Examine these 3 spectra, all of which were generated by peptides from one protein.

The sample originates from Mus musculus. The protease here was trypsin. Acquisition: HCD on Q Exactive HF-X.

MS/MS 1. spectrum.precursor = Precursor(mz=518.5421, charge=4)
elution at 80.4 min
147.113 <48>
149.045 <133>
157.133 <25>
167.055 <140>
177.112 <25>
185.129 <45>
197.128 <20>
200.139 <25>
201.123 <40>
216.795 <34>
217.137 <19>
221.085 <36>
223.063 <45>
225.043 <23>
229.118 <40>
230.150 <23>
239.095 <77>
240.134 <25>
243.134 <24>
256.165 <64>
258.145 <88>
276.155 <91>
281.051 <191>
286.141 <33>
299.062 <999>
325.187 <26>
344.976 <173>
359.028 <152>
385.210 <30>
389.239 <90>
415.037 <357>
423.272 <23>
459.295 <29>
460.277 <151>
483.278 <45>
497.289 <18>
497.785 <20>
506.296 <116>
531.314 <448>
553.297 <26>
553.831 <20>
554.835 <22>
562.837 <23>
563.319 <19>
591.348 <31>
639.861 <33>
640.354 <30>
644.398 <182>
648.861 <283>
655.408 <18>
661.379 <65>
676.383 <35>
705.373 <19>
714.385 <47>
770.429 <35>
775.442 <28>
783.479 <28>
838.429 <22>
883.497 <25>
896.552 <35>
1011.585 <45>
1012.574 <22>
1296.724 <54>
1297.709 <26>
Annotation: 147.113 -> y1 +K, 276.155 -> y2 +E, 389.239 -> y3 +L, 460.277 -> y4 +A, 531.314 -> y5 +A, 644.398 -> y6 +L, 775.442 -> y7 +M, 230.150 -> b2 +KT, 459.295 -> b4 +KT, 655.408 -> b6 +PV, 783.479 -> b7 +Q, 896.552 -> b8 +L, 1011.585 -> b9 +D, 506.296 -> b9^2, 562.837 -> b10^2 +L, 591.348 -> b11^2 +G, 1296.724 -> b12 +D, 648.861 -> b12^2, 714.385 -> b13^2 +M, 258.145 -> y2-H2O, 497.289 -> b9-H2O^2, 497.785 -> b9-NH3^2, 553.831 -> b10-H2O^2, 639.861 -> b12-H2O^2, 640.354 -> b12-NH3^2, 705.373 -> b13-H2O^2, 256.165 -> internal LAA, 286.141 -> internal DLG, 325.187 -> internal PVQ, 385.210 -> internal AALE, 553.297 -> internal PVQLD
Putative peptide: KTKTPVQLDLGDMLAALEK, probability 0.99

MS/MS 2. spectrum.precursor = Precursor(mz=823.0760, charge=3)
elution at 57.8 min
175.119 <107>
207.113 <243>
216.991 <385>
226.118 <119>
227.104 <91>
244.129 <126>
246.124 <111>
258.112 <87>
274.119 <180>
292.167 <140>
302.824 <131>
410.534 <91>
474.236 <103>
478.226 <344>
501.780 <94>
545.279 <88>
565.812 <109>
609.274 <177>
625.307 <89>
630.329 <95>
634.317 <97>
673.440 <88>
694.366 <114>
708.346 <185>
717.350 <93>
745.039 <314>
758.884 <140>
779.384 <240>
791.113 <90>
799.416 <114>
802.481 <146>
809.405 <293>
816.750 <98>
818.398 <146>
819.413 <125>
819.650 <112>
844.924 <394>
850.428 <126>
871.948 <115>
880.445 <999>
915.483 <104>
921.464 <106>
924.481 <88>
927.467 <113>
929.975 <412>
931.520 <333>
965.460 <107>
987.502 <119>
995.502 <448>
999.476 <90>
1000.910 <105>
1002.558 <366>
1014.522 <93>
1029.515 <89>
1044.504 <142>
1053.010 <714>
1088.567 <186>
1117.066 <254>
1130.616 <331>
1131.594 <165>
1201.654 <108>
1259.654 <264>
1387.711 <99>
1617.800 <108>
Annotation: 673.440 -> y6, 802.481 -> y7 +E, 931.520 -> y8 +E, 1002.558 -> y9 +A, 501.780 -> y9^2, 1130.616 -> y10 +Q, 565.812 -> y10^2, 1259.654 -> y11 +E, 630.329 -> y11^2, 1387.711 -> y12 +Q, 694.366 -> y12^2, 758.884 -> y13^2 +E, 1617.800 -> y14 +T, 809.405 -> y14^2, 844.924 -> y15^2 +A, 880.445 -> y16^2 +A, 929.975 -> y17^2 +V, 995.502 -> y18^2 +M, 1053.010 -> y19^2 +D, 1117.066 -> y20^2 +K, 745.039 -> y20^3, 478.226 -> b4, 609.274 -> b5 +M, 708.346 -> b6 +V, 779.384 -> b7 +A, 850.428 -> b8 +A, 871.948 -> y16-NH3^2, 921.464 -> y17-NH3^2, 1044.504 -> y19-NH3^2, 207.113 -> a2, 244.129 -> internal KD, 292.167 -> internal YK, 474.236 -> internal KDMV
Putative peptide: AYKDMVAATEQEQAEEALRSVK, probability 0.99

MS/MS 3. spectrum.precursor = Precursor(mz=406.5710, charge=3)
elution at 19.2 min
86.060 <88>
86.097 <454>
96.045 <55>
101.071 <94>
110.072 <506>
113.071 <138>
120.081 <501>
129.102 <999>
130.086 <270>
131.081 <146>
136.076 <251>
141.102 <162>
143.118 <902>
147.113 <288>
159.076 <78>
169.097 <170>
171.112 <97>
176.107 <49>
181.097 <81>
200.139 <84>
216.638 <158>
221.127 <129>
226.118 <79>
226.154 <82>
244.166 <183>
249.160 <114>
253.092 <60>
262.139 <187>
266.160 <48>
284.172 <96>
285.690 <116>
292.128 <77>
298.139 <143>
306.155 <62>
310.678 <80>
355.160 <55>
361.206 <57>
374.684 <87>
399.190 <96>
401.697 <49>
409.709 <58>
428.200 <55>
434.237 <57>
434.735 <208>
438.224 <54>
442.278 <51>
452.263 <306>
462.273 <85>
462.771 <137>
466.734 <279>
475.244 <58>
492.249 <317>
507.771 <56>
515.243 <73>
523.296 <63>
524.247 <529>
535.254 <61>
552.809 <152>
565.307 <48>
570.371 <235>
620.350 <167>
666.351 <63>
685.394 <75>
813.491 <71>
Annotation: 147.113 -> y1 +K, 570.371 -> y5, 285.690 -> y5^2, 685.394 -> y6 +D, 813.491 -> y7 +K, 552.809 -> y9^2 +YQ, 129.102 -> y1-H2O, 130.086 -> y1-NH3, 200.139 -> y2-H2O, 462.273 -> y8-H2O^2, 462.771 -> y8-NH3^2, 249.160 -> a2, 535.254 -> internal YQKD, 86.097 -> immonium L/I, 101.071 -> immonium Q, 136.076 -> immonium Y
Putative peptide: IYQKDPVRAK, probability 0.99

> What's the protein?
Selenocysteine insertion sequence-binding protein 2-like (Secisbp2l, Q6A098).

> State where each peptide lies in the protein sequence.
KTKTPVQLDLGDMLAALEK (479-497), IYQKDPVRAK (699-708), AYKDMVAATEQEQAEEALRSVK (812-833).

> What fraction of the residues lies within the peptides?
Together they cover 51 out of 1086 residues (5%).